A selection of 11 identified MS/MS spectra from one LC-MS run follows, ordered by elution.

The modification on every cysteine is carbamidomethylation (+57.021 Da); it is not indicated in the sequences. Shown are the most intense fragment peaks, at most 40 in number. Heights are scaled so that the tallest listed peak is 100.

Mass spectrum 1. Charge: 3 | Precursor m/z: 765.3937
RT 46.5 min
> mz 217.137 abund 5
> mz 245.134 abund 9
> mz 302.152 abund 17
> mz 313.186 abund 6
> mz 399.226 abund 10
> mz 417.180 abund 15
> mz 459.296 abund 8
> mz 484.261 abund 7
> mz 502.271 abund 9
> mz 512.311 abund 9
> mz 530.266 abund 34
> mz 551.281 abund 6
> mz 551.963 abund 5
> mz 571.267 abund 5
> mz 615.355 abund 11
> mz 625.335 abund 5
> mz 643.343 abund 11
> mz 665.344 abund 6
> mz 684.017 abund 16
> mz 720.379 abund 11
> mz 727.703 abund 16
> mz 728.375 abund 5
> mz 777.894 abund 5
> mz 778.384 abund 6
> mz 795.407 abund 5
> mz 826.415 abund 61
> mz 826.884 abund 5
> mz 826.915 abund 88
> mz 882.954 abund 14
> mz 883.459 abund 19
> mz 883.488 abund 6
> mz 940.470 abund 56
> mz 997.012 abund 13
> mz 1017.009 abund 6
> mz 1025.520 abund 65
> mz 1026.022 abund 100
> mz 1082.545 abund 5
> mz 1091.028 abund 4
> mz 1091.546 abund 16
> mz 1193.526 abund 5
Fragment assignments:
* 459.296 = y(4)
* 720.379 = y(14)++
* 777.894 = y(15)++ +D
* 826.415 = y(16)++ +P
* 882.954 = y(17)++ +L
* 940.470 = y(18)++ +D
* 997.012 = y(19)++ +L
* 1025.520 = y(20)++ +G
* 684.017 = y(20)+++
* 1091.028 = y(21)++ +M
* 727.703 = y(21)+++
* 245.134 = b(2) +IM
* 302.152 = b(3) +G
* 530.266 = b(5) +LD
* 643.343 = b(6) +L
* 1017.009 = y(20)-NH3++
* 1082.545 = y(21)-NH3++
* 625.335 = b(6)-H2O
* 217.137 = a(2)
* 502.271 = a(5)
* 615.355 = a(6)
* 313.186 = internal PSK
* 399.226 = internal GLDL
* 417.180 = internal MGLD
* 826.915 = y(16)++ M+1
* 883.459 = y(17)++ M+1
* 1026.022 = y(20)++ M+1
Assignment: IMGLDLPDGGHLSHGYATPSKK
Certainty: strong
Mods: none
Mass error: +2.9 ppm
Backbone bonds with an ion: 9 of 21

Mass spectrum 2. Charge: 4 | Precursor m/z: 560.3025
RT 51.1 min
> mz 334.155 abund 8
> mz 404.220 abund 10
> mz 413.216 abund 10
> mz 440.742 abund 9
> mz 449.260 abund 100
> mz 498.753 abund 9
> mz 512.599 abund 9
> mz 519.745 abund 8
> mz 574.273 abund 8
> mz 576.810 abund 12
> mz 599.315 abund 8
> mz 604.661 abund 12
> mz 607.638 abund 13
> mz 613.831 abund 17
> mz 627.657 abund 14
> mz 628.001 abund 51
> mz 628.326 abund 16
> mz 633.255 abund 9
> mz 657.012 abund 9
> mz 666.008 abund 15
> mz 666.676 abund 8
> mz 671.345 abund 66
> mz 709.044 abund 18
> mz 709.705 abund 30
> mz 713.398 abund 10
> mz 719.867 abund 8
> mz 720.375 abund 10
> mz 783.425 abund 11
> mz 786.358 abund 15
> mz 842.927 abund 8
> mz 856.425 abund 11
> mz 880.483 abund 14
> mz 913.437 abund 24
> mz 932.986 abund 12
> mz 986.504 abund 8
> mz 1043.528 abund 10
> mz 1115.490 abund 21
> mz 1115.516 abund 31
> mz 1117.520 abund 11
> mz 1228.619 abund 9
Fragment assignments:
* 627.657 = y(17)+++
* 709.044 = y(19)+++ +IM
* 449.260 = b(8)++
* 613.831 = b(11)++ +DTL
* 671.345 = b(12)++ +D
* 719.867 = b(13)++ +P
* 599.315 = y(5)-NH3
* 783.425 = b(7)-NH3
* 880.483 = b(8)-NH3
* 440.742 = b(8)-NH3++
Assignment: IIMATNRPDTLDPALMRPGR
Certainty: strong
Mods: none
Mass error: +1.6 ppm
Backbone bonds with an ion: 6 of 19

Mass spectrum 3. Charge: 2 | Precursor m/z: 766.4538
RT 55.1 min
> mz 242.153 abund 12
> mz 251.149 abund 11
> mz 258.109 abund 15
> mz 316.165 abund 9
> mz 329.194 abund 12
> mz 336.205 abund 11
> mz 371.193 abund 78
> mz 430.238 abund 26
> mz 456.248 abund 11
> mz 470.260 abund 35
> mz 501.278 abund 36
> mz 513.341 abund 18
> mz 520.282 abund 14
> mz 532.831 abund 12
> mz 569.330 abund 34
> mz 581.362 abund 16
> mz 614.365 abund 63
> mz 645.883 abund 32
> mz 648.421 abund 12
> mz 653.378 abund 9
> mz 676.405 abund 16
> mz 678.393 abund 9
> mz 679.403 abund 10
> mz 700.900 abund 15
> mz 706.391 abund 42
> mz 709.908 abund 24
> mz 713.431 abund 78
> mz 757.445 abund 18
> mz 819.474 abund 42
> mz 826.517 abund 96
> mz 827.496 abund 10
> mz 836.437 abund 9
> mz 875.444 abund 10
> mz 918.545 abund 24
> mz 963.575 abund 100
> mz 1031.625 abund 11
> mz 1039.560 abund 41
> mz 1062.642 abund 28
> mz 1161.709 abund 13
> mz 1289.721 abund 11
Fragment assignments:
* 329.194 = y(3) +PGR
* 430.238 = y(4) +T
* 501.278 = y(5) +A
* 614.365 = y(6) +I
* 713.431 = y(7) +V
* 826.517 = y(8) +I
* 963.575 = y(9) +H
* 1062.642 = y(10) +V
* 1161.709 = y(11) +V
* 581.362 = y(11)++
* 645.883 = y(12)++ +E
* 709.908 = y(13)++ +Q
* 242.153 = b(2) +LQ
* 371.193 = b(3) +E
* 470.260 = b(4) +V
* 569.330 = b(5) +V
* 706.391 = b(6) +H
* 819.474 = b(7) +I
* 918.545 = b(8) +V
* 1031.625 = b(9) +I
* 679.403 = b(13)++
* 700.900 = y(13)-H2O++
* 678.393 = a(6)
* 757.445 = precursor-H2O++
* 251.149 = internal HI
* 258.109 = internal QE
* 336.205 = internal VVH
* 456.248 = internal QEVV
Assignment: LQEVVHIVIATPGR
Certainty: very strong
Mods: none
Mass error: +3.2 ppm
Backbone bonds with an ion: 12 of 13

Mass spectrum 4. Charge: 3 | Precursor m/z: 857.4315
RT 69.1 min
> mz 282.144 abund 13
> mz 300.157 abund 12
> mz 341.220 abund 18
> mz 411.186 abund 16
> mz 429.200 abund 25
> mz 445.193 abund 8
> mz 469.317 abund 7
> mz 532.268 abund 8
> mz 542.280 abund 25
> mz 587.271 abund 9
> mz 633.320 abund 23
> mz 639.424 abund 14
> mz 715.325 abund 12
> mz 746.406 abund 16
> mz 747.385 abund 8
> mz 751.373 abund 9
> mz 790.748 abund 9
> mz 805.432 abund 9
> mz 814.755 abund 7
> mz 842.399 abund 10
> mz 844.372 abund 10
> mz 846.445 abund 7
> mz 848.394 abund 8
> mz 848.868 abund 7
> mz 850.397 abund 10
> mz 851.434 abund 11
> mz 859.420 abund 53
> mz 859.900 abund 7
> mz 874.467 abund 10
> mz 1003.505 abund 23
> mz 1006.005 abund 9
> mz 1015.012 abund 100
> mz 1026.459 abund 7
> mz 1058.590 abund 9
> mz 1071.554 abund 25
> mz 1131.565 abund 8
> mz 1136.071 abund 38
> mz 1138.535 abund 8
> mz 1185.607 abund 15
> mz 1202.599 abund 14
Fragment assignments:
* 341.220 = y(3) +PPK
* 469.317 = y(4) +K
* 639.424 = y(6) +GI
* 859.420 = y(14)++
* 1015.012 = y(17)++ +PLT
* 1071.554 = y(18)++ +L
* 1136.071 = y(19)++ +E
* 1185.607 = y(20)++ +V
* 790.748 = y(20)+++
* 300.157 = b(3) +EAV
* 429.200 = b(4) +E
* 542.280 = b(5) +L
* 1006.005 = y(17)-H2O++
* 282.144 = b(3)-H2O
* 411.186 = b(4)-H2O
* 851.434 = precursor-H2O+++
Assignment: EAVELPLTHPEYYEEMGIKPPK
Certainty: strong
Mods: none
Mass error: -1.8 ppm
Backbone bonds with an ion: 8 of 21

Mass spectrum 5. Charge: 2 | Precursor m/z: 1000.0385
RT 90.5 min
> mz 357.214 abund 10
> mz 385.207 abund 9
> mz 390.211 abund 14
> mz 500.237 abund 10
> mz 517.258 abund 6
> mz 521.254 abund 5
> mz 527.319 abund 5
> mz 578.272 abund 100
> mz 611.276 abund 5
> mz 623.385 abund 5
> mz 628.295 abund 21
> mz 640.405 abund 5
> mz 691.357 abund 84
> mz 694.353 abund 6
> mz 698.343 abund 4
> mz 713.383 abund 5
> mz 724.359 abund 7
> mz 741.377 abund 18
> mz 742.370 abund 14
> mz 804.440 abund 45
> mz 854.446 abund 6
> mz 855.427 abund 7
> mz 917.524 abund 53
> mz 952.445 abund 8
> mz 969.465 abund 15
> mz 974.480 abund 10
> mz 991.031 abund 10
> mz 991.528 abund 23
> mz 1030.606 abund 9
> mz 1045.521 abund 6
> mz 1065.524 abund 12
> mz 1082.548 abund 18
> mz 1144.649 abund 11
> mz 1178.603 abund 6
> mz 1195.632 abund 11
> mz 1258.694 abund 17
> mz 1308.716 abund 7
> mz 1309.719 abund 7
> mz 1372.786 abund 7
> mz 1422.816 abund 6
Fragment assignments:
* 390.211 = y(3) +TNR
* 521.254 = y(4) +M
* 578.272 = y(5) +G
* 691.357 = y(6) +I
* 804.440 = y(7) +I
* 917.524 = y(8) +L
* 1030.606 = y(9) +I
* 1144.649 = y(10) +N
* 1258.694 = y(11) +N
* 385.207 = b(4)
* 500.237 = b(5) +D
* 628.295 = b(6) +Q
* 741.377 = b(7) +L
* 855.427 = b(8) +N
* 969.465 = b(9) +N
* 1082.548 = b(10) +I
* 1195.632 = b(11) +L
* 1308.716 = b(12) +I
* 724.359 = b(7)-NH3
* 952.445 = b(9)-NH3
* 1065.524 = b(10)-NH3
* 1178.603 = b(11)-NH3
* 357.214 = a(4)
* 713.383 = a(7)
* 991.031 = precursor-H2O++
* 991.528 = precursor-NH3++
* 1309.719 = b(12) M+1
Assignment: IDGVDQLNNILIIGMTNR
Certainty: very strong
Mods: none
Mass error: +2.8 ppm
Backbone bonds with an ion: 12 of 17
Probably mixed in: SLVLNLSQVAGELEQVGDK (2+), giving b(5) 527.319, b(6) 640.405, y(9) 974.480, y(10) 1045.521

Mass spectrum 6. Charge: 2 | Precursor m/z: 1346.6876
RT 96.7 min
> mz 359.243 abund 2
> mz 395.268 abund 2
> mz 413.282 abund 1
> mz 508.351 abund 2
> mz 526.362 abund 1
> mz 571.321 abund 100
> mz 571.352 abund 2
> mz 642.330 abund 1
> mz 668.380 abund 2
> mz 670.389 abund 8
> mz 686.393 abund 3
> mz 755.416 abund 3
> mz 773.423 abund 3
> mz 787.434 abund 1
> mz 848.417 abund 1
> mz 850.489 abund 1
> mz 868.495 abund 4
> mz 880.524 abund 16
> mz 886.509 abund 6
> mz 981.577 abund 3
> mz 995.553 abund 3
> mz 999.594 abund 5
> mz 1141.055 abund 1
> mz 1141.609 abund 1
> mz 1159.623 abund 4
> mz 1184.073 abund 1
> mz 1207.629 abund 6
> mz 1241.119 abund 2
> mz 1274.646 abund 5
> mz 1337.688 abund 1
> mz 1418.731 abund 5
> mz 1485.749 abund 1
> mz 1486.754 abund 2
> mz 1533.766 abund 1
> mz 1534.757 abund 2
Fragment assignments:
* 359.243 = y(3) +IAR
* 571.321 = y(5) +PD
* 670.389 = y(6) +V
* 880.524 = y(8) +PL
* 995.553 = y(9) +D
* 1207.629 = y(11) +PD
* 1418.731 = y(13) +PN
* 1533.766 = y(14) +D
* 1184.073 = y(21)++
* 526.362 = b(5)
* 686.393 = b(6) +C
* 773.423 = b(7) +S
* 886.509 = b(8) +L
* 999.594 = b(9) +L
* 1159.623 = b(10) +C
* 1274.646 = b(11) +D
* 1485.749 = b(13) +PN
* 395.268 = b(4)-H2O
* 508.351 = b(5)-H2O
* 668.380 = b(6)-H2O
* 755.416 = b(7)-H2O
* 868.495 = b(8)-H2O
* 981.577 = b(9)-H2O
* 1141.609 = b(10)-H2O
* 1337.688 = precursor-H2O++
* 1486.754 = b(13) M+1
* 1534.757 = y(14) M+1
Assignment: VLLSICSLLCDPNPDDPLVPDIAR
Certainty: very strong
Mods: only the fixed ones
Mass error: -0.2 ppm
Backbone bonds with an ion: 14 of 23

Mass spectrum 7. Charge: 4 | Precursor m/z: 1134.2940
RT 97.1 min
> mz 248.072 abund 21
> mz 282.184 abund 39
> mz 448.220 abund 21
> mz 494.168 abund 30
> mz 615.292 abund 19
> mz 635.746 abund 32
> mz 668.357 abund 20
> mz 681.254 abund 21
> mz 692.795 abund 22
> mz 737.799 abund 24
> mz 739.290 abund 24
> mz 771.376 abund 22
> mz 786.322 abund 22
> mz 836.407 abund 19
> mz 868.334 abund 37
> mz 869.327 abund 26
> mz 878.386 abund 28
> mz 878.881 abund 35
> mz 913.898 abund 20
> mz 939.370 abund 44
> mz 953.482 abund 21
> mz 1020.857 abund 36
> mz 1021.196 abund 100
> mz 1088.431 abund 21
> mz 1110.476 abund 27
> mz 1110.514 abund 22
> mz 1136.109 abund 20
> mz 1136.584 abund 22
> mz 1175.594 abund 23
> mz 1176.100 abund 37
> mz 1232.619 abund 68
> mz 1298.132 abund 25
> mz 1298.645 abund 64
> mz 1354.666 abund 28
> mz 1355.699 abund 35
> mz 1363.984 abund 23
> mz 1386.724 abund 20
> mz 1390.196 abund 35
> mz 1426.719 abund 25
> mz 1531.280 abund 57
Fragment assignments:
* 1175.594 = y(21)++
* 1232.619 = y(22)++ +N
* 1298.132 = y(23)++ +M
* 1354.666 = y(24)++ +L
* 1390.196 = y(25)++ +A
* 1020.857 = y(28)+++ +PLA
* 448.220 = b(4)
* 739.290 = b(6) +CM
* 868.334 = b(7) +E
* 939.370 = b(8) +A
* 494.168 = internal AFDC
* 1021.196 = y(28)+++ M+1
* 1176.100 = y(21)++ M+1
Assignment: VYNACMEAFDCLPLAALMNGQFLCVHGGLSPEIHTLEDIK
Certainty: strong
Mods: only the fixed ones
Mass error: +3.7 ppm
Backbone bonds with an ion: 10 of 39

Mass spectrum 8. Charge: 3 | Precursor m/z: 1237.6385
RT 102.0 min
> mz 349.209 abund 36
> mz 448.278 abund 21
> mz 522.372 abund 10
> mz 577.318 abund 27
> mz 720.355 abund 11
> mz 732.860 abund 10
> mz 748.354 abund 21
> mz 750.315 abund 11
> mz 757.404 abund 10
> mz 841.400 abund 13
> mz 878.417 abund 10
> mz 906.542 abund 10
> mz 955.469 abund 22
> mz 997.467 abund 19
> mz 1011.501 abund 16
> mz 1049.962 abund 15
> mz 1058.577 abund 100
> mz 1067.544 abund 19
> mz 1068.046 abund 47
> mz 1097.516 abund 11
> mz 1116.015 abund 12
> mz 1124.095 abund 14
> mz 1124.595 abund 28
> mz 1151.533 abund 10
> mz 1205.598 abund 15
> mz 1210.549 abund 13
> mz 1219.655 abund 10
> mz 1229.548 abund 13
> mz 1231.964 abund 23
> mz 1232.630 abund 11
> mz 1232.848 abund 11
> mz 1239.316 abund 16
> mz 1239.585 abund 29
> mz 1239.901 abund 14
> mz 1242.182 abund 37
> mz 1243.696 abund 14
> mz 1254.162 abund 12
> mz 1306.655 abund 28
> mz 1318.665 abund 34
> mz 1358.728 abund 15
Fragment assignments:
* 349.209 = y(3) +TTK
* 448.278 = y(4) +V
* 1205.598 = y(11)
* 1306.655 = y(12) +T
* 732.860 = y(14)++ +SA
* 1242.182 = y(23)++
* 748.354 = b(6)
* 1097.516 = b(9) +FTT
* 1210.549 = b(10)-H2O
* 720.355 = a(6)
* 1231.964 = precursor-NH3+++
Assignment: EQIYDVFTTMPQNIQVILLSATMPSDVLDVTTK
Certainty: strong
Mods: none
Mass error: +2.8 ppm
Backbone bonds with an ion: 8 of 32

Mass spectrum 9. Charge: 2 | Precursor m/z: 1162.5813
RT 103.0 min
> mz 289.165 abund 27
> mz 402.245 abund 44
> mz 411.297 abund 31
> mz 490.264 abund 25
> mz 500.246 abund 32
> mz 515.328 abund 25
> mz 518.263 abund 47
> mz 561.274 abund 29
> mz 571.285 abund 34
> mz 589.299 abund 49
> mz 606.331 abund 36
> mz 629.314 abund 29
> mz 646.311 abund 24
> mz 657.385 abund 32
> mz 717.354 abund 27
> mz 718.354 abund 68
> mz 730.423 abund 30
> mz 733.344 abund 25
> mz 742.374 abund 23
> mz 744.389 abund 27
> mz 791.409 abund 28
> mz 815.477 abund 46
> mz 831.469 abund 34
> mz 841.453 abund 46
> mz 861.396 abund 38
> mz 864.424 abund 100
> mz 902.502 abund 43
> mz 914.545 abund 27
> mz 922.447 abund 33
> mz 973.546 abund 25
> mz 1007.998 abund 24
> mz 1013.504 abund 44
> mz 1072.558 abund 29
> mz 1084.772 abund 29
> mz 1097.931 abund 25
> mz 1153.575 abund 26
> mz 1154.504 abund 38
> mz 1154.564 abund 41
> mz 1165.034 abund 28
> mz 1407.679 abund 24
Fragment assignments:
* 289.165 = y(2) +NR
* 402.245 = y(3) +L
* 515.328 = y(4) +L
* 730.423 = y(6) +QS
* 831.469 = y(7) +T
* 902.502 = y(8) +A
* 973.546 = y(9) +A
* 518.263 = b(5)
* 589.299 = b(6) +A
* 717.354 = b(7) +Q
* 864.424 = b(8) +F
* 500.246 = b(5)-H2O
* 571.285 = b(6)-H2O
* 490.264 = a(5)
* 1153.575 = precursor-H2O++
Assignment: EVAAFAQFGSDLDAATQSLLNR
Certainty: very strong
Mods: none
Mass error: +1.6 ppm
Backbone bonds with an ion: 11 of 21

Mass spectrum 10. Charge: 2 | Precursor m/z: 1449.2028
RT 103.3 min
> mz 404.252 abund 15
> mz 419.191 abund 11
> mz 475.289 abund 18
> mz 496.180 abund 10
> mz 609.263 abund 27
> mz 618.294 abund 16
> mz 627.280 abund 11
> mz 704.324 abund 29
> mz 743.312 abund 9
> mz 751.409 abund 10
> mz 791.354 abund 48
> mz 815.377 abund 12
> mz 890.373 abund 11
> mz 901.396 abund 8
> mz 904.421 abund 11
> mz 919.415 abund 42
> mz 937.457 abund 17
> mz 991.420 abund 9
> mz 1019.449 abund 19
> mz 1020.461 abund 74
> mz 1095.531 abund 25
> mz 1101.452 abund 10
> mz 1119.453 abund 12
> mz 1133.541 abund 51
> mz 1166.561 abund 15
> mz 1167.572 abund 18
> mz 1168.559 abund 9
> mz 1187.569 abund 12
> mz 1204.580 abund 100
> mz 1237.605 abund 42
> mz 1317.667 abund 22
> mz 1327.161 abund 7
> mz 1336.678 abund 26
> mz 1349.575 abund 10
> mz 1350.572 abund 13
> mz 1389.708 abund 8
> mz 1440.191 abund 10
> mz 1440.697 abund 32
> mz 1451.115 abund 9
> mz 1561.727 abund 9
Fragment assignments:
* 404.252 = y(4)
* 475.289 = y(5) +A
* 751.409 = y(7) +FE
* 937.457 = y(9) +GE
* 1095.531 = y(11) +GT
* 1166.561 = y(12) +A
* 1237.605 = y(13) +A
* 1336.678 = y(14) +V
* 618.294 = b(6)
* 904.421 = b(9) +SQA
* 1019.449 = b(10) +D
* 1349.575 = b(13) +CAV
* 1561.727 = b(15) +LV
* 1317.667 = y(27)-H2O++
* 815.377 = b(8)-H2O
* 1440.191 = precursor-H2O++
* 1440.697 = precursor-NH3++
* 1167.572 = y(12) M+1
* 1350.572 = b(13) M+1
Assignment: NMITGTSQADCAVLVVAAGTGEFEAGISK
Certainty: strong
Mods: only the fixed ones
Mass error: -1.2 ppm
Backbone bonds with an ion: 12 of 28

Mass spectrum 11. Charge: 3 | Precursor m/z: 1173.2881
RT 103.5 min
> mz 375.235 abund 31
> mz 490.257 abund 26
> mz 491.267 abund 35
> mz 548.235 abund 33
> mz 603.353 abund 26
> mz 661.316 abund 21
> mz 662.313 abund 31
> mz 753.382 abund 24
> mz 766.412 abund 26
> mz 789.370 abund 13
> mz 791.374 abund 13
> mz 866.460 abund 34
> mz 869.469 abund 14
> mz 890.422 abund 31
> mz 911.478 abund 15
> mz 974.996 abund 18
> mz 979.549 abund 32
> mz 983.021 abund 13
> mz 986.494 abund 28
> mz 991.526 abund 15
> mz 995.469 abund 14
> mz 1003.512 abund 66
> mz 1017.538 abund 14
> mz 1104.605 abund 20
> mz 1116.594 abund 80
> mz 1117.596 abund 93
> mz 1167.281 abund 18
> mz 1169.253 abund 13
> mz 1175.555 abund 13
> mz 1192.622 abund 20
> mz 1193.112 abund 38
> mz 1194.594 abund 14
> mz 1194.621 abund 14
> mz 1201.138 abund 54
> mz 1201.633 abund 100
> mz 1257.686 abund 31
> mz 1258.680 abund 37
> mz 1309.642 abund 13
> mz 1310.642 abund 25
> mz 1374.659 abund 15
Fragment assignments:
* 1310.642 = y(12)
* 911.478 = y(17)++
* 1201.633 = y(22)++
* 548.235 = b(5)
* 661.316 = b(6) +I
* 789.370 = b(7) +Q
* 890.422 = b(8) +T
* 1003.512 = b(9) +L
* 1116.594 = b(10) +I
* 1192.622 = y(22)-H2O++
* 1193.112 = y(22)-NH3++
* 986.494 = b(9)-NH3
* 1167.281 = precursor-H2O+++
* 1117.596 = b(10) M+1
Assignment: AVDDFIQTLIPLLEQGDIIIDGGNSLYKDSVR
Certainty: strong
Mods: none
Mass error: +2.1 ppm
Backbone bonds with an ion: 8 of 31

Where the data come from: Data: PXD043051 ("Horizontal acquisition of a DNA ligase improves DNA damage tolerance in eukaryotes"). The sample originates from Adineta vaga. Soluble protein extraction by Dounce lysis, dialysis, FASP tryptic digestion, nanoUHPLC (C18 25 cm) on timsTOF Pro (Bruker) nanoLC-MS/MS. Digestion of the proteins employed trypsin. Acquisition was done on timsTOF Pro.